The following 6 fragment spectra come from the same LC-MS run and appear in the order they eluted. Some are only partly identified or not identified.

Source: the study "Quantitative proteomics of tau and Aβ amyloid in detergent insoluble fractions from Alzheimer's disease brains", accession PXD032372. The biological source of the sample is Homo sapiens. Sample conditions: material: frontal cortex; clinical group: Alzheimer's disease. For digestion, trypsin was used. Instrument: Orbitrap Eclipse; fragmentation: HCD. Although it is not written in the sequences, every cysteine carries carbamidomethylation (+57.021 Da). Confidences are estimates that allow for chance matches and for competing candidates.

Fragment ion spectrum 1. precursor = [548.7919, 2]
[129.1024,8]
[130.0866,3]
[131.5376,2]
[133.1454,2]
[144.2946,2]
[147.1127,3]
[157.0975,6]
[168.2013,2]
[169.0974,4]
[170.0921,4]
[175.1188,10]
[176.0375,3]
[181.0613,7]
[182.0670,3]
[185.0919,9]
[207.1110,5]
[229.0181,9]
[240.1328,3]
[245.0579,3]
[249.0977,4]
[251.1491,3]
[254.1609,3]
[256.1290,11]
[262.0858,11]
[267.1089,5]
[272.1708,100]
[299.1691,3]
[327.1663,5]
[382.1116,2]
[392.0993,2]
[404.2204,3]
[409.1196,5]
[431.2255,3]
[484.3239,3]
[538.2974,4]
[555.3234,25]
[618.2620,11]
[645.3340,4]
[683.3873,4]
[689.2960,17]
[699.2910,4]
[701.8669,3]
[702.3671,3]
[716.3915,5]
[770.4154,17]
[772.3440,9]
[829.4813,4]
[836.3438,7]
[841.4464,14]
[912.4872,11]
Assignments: [(555.3234, "y5"), (770.4154, "y7"), (841.4464, "y8"), (912.4872, "y9"), (256.1290, "b3"), (175.1188, "y1"), (185.0919, "b2"), (157.0975, "a2"), (327.1663, "b4"), (683.3873, "y6"), (538.2974, "y5-NH3"), (240.1328, "int. PAA"), (299.1691, "a4")]
Best match: SPAASQPPVSR [near certain]
Mods: none; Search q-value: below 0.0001

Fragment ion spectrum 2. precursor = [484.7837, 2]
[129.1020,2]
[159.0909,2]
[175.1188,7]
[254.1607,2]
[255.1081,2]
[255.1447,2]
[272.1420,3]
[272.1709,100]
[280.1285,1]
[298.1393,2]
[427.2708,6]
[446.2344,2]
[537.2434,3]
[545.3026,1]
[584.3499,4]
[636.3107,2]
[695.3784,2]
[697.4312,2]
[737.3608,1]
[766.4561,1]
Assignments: [(175.1188, "y1"), (427.2708, "y7^2"), (584.3499, "y5"), (697.4312, "y6"), (255.1081, "b2-NH3"), (695.3784, "b6")]
Best match: DRLPVNVR [near certain]
Mods: none; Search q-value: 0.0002

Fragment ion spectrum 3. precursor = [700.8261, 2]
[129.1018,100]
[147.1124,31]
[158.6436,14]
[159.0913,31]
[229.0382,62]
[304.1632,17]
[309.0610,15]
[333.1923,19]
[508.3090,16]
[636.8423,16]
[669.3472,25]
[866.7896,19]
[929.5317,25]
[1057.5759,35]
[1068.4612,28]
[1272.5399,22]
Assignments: [(129.1018, "y1-H2O"), (159.0913, "imm. W"), (147.1124, "y1"), (1068.4612, "b10"), (1272.5399, "y11"), (333.1923, "y2")]
Best match: KGDFSFEGEAWK [very likely]
Mods: none; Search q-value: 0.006

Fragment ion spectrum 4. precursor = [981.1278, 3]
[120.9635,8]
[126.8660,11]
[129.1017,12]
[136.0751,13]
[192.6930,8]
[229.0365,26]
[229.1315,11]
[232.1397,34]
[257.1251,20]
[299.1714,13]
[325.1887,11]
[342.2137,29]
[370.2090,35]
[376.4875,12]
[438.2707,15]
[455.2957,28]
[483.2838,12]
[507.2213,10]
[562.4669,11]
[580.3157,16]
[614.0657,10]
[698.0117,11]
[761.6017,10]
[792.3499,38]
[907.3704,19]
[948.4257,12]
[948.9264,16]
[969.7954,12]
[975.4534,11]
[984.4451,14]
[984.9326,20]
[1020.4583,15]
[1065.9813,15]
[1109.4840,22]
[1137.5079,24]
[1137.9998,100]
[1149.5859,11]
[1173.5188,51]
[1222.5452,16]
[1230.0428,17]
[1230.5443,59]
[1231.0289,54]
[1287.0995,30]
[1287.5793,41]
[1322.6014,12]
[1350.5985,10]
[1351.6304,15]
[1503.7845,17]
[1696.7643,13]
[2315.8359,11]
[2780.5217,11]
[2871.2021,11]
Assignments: [(792.3499, "y8"), (370.2090, "b5"), (232.1397, "y2"), (342.2137, "a5"), (455.2957, "a6"), (1137.5079, "y22^2"), (257.1251, "int. GAGA"), (907.3704, "y9"), (1230.0428, "y24^2"), (948.9264, "y18^2 13C"), (580.3157, "b7-NH3"), (1020.4583, "y10"), (299.1714, "b4"), (136.0751, "imm. Y"), (948.4257, "y18^2"), (483.2838, "b6"), (975.4534, "prec-NH3^3"), (1350.5985, "y13")]
Best match: LGAGALNAGSYASLEDTSDKLDGTASEDGR [very likely]
Mods: none; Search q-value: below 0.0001

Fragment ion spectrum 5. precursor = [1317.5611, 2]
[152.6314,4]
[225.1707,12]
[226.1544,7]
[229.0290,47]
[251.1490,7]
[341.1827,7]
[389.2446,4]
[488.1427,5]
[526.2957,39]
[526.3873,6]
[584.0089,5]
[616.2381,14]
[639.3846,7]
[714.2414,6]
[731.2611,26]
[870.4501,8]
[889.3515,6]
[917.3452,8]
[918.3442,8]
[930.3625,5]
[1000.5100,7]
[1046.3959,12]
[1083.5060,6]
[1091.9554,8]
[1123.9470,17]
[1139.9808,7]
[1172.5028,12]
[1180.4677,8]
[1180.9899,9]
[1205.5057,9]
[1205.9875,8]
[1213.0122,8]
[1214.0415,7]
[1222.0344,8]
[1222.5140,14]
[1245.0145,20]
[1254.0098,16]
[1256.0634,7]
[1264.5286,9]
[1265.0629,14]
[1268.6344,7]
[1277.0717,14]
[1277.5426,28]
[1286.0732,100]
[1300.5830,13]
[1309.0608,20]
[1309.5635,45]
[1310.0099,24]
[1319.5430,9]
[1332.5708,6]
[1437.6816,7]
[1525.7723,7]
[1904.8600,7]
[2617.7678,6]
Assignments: [(1309.5635, "prec-NH3^2 13C"), (526.2957, "y4"), (731.2611, "b6"), (1309.0608, "prec-NH3^2"), (1245.0145, "y21-NH3^2"), (616.2381, "b5"), (1046.3959, "b8"), (870.4501, "y7"), (918.3442, "b7 13C"), (917.3452, "b7"), (341.1827, "b3"), (639.3846, "y5"), (226.1544, "b2"), (889.3515, "a7"), (714.2414, "b6-NH3"), (488.1427, "int. PDCD"), (389.2446, "y3")]
Best match: KPDCDDWESGLNAM[Oxidation]ECALHLEK [very likely]
Mods: oxidation on M14; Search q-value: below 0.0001

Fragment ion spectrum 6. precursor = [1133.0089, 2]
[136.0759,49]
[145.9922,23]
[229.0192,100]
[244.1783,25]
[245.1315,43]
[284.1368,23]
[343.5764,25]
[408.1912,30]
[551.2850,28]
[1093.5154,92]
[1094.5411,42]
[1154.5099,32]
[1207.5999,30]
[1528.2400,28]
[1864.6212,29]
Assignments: [(1093.5154, "y9"), (136.0759, "imm. Y"), (245.1315, "b2"), (1154.5099, "b9-H2O"), (408.1912, "b3"), (551.2850, "y4")]
Best match: LMYFCTDQLGLEQDFEQK [toss-up]